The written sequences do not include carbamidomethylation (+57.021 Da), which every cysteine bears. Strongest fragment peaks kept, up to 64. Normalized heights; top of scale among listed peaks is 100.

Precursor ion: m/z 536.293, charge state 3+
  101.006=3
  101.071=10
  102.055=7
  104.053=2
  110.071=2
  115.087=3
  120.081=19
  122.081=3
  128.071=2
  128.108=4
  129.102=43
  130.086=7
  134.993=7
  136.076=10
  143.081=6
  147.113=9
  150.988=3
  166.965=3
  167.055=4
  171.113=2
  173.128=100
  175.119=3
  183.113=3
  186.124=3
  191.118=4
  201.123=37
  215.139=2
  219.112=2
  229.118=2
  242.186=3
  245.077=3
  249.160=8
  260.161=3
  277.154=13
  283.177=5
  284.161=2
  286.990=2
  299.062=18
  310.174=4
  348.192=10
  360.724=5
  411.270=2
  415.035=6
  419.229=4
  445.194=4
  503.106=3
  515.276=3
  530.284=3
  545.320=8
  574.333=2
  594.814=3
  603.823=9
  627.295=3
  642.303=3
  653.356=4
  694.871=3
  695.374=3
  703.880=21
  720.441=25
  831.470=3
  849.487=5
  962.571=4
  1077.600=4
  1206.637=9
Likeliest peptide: TVTVEDLEPGKKYK
Reliability: confident, 99%
Chemical formula: C72H119N17O24
Calculated mass: 1605.8614 Da
Matched intensity: 67%
Source protein: Tenascin-X (TNXB, P22105)
Organism: Homo sapiens
Peak identities: 173.13 a2+, 129.10 y1-H2O+, 201.12 b2+, 720.44 y6+, 703.88 y12++, 136.08 imm(Y), 147.11 y1+, 1206.64 y10+, 603.82 y10++, 102.06 imm(E), 130.09 y1-NH3+, 283.18 internal PGK, 360.72 y6++, 849.49 y7+, 653.36 y11++, 1077.60 y9+, 962.57 y8+, 310.17 y2+, 445.19 internal TVED, 594.81 y10-H2O++, 245.08 internal ED, 695.37 y12-NH3++, 831.47 y7-H2O+, 694.87 y12-H2O++, 530.28 b5+, 186.12 internal GK, 183.11 b2-H2O+, 627.30 b6-H2O+, 229.12 internal VE, 284.16 b3-H2O+, 411.27 internal PGKK, 574.33 internal PGKKY

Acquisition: Species: Homo sapiens. Sample details: run type: fraction series; material: ureter tissue; clinical group: healthy; extract: whole tissue protein extract, OFFGel isoelectric focusing prefractionation, tryptic digest; method: Q Exactive, 120 min reversed-phase gradient, DDA; fraction: OFFGel fraction 2. Protease used: trypsin. Which fragmentation method? HCD.